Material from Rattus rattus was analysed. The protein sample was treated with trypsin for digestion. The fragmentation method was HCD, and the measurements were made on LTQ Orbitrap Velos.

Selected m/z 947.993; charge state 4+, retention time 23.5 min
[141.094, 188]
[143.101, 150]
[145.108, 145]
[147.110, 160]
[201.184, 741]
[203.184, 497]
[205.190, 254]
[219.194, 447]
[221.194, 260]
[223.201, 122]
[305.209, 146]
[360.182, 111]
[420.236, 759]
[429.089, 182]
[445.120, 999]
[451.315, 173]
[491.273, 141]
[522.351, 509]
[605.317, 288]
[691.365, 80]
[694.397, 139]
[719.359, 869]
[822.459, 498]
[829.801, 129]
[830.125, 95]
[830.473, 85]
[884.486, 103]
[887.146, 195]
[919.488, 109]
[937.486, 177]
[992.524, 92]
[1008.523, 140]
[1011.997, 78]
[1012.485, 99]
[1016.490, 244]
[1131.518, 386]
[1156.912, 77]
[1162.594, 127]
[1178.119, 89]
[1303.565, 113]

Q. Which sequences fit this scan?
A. (itraq8)-DANNPAENGDAK(itraq8)TDQAQK(itraq8)ADGAGDAK(itraq8)
Confidence: secure

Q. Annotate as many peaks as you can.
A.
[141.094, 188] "none"
[143.101, 150] "none"
[145.108, 145] "none"
[147.110, 160] "none"
[201.184, 741] "none"
[203.184, 497] "none"
[205.190, 254] "none"
[219.194, 447] "none"
[221.194, 260] "none"
[223.201, 122] "none"
[305.209, 146] "intact tag"
[360.182, 111] "none"
[420.236, 759] "b1+"
[429.089, 182] "none"
[445.120, 999] "none"
[451.315, 173] "y1+"
[491.273, 141] "b2+"
[522.351, 509] "y2+"
[605.317, 288] "b3+"
[691.365, 80] "a4+"
[694.397, 139] "y4+"
[719.359, 869] "b4+"
[822.459, 498] "y6+"
[829.801, 129] "y16+++"
[830.125, 95] "y16+++ iso1"
[830.473, 85] "y16+++ iso2"
[884.486, 103] "y12++"
[887.146, 195] "y18+++"
[919.488, 109] "none"
[937.486, 177] "y7+"
[992.524, 92] "y14++"
[1008.523, 140] "y8+"
[1011.997, 78] "none"
[1012.485, 99] "none"
[1016.490, 244] "b7+"
[1131.518, 386] "none"
[1156.912, 77] "none"
[1162.594, 127] "none"
[1178.119, 89] "none"
[1303.565, 113] "none"

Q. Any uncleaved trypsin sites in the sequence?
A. The peptide has 2, after K12 and K18.

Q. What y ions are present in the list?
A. y1, y2, y4, y6, y7, y8, y12, y14, y16 and y18.

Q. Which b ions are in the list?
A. b1, b2, b3, b4 and b7.